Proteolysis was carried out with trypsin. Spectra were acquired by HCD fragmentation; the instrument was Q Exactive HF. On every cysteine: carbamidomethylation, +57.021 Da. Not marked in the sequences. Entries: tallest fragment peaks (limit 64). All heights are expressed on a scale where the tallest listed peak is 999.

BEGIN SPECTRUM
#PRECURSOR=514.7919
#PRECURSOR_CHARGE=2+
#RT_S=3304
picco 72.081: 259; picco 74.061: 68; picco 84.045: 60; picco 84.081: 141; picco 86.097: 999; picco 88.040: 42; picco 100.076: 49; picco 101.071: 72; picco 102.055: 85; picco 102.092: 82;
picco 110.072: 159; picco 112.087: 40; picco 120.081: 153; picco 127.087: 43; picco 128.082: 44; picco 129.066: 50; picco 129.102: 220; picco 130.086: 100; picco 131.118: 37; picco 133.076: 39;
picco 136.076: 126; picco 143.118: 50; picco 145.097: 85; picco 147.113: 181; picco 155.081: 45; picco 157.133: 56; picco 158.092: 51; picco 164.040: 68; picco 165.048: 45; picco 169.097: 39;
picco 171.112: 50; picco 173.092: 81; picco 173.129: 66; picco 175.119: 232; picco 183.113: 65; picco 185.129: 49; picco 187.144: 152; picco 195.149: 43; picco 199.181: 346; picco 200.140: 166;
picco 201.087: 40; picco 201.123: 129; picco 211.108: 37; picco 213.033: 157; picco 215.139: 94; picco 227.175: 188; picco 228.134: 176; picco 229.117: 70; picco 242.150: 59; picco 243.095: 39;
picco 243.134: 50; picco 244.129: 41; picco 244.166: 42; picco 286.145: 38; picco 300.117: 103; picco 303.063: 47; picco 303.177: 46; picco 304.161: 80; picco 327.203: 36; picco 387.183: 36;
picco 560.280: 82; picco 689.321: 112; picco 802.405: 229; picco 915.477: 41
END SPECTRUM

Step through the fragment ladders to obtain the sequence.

The precursor has m/z 514.7919 and charge 2+, which gives a neutral mass of 1027.569 Da.

The y ions, taken from the C-terminus, build up from water plus a proton (19.018):
y1 175.119: +156.101 = R
y2 303.177: +128.058 = Q
y4 560.280: +257.103 = a gap consistent with A + W, or C(+57.02) + P, or E + Q
y5 689.321: +129.041 = E
y6 802.405: +113.084 = L/I
The whole peptide (MH+) lies 226.17 above the last y ion, matching maybe L/I + L/I

Partial sequence: <gap 226.17>LE<gap 257.103>QR. Read L as L or I.

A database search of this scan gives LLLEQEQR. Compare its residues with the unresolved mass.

226.17 Da is LL, whose residues add up to 226.168.
257.103 Da is QE, whose residues add up to 257.101.
The peptide's calculated mass is 1027.566 Da.

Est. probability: 0.99
Interpreted peaks: y1 at 175.12 | y2 at 303.18 | y4 at 560.28 | y5 at 689.32 | y6 at 802.41 | b2 at 227.18 | y1-NH3 at 158.09 | a2 at 199.18 | immonium E-H2O at 84.05 | immonium L/I at 86.10 | immonium Q at 101.07 | immonium E at 102.06 | immonium R-NH3 at 112.09